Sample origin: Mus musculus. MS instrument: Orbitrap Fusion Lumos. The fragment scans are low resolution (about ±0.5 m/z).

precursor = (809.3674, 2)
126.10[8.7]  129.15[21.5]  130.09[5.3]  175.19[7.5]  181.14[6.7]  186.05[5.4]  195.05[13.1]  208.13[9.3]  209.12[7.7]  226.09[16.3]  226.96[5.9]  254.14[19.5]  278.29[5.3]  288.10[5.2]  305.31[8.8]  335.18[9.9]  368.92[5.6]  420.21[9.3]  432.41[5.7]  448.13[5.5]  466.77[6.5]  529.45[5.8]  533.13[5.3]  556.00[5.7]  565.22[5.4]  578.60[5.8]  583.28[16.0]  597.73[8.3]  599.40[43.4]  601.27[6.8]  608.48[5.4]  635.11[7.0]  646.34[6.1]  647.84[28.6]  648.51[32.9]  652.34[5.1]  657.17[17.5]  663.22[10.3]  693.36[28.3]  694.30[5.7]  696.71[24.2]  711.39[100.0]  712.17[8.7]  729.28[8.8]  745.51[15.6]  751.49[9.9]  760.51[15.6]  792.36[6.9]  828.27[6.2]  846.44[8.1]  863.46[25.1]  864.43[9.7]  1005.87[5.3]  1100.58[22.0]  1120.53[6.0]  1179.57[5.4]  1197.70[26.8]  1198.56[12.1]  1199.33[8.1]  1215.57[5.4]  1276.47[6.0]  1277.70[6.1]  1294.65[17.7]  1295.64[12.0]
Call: KPPPPAS[Phospho]PGSSDSSAR (high, 98%)
Mods: phosphorylation on S7 | Error: +0.4 ppm | Bond coverage: 5 of 15 | Protein match: Microtubule-associated protein 1S (Map1s, Q8C052) | Order taken from the database: P4-S7, P8-A15
Assigned peaks: 175.19 [y(1)] | 208.13 [b(2)-H2O] | 226.09 [b(2)] | 305.31 [b(3)-H2O] | 420.21 [y(4) or b(4)] | 432.41 [y(9)++] | 466.77 [y(10)-H3PO4++] | 599.40 [y(13)-H3PO4++] | 647.84 [y(14)-H3PO4++] | 648.51 [y(13)++] | 696.71 [y(14)++ or y(15)-H3PO4++] | 745.51 [y(15)++] | 760.51 [precursor-H3PO4++] | 846.44 [y(9)-NH3] | 863.46 [y(9)] | 864.43 [y(9) 13C] | 1100.58 [y(12)-H3PO4 or b(12)-H3PO4] | 1197.70 [y(13)-H3PO4] | 1198.56 [y(12) or b(12)] | 1277.70 [y(13)-H2O] | 1294.65 [y(14)-H3PO4]